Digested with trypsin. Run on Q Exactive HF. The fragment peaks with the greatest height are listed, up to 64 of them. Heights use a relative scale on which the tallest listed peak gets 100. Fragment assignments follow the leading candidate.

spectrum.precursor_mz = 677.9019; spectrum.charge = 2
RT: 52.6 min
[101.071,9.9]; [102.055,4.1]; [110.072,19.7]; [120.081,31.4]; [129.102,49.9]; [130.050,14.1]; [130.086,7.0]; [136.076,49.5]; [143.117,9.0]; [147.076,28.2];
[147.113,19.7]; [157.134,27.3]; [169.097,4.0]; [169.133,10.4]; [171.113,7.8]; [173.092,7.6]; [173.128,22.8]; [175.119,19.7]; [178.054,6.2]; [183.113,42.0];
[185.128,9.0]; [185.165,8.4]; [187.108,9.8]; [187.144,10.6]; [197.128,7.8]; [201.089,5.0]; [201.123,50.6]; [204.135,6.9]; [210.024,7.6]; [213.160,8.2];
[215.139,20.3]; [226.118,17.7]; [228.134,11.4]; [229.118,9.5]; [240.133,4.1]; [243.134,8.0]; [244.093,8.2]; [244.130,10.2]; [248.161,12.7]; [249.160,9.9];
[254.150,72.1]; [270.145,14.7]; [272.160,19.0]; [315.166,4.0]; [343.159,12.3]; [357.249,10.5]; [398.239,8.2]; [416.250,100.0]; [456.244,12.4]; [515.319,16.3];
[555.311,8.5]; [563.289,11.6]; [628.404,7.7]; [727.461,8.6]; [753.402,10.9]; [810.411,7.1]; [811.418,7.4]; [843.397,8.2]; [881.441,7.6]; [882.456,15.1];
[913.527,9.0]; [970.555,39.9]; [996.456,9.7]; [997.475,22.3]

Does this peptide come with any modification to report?
No, none.

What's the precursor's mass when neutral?
The m/z less the proton mass (1.00728), all multiplied by 2, is 1353.789 Da.

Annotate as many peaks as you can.
y1 at 147.11 | y2 at 248.16 | y4 at 416.25 | y5 at 515.32 | y6 at 628.40 | y9 at 913.53 | y10 at 970.56 | b2 at 201.12 | b3 at 272.16 | y1-H2O at 129.10 | y1-NH3 at 130.09 | y4-H2O at 398.24 | b2-H2O at 183.11 | b3-H2O at 254.15 | a2 at 173.13 | internal IG-CO at 143.12 | internal AI-CO at 157.13 | internal PA at 169.10 | internal VP-CO at 169.13 | internal IG at 171.11 | internal TA at 173.09 | internal AI at 185.13 | internal VI-CO at 185.17 | internal VP at 197.13 | internal VI at 213.16 | internal IGG at 228.13 | internal EV at 229.12 | internal GGE at 244.09 | internal PAT at 270.15 | internal GGEV at 343.16 | immonium E at 102.06

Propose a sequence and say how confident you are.
VTAIGGEVIVPATK
Confidence: high

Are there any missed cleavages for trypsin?
None present.

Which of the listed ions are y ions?
y1, y2, y4, y5, y6, y9 and y10.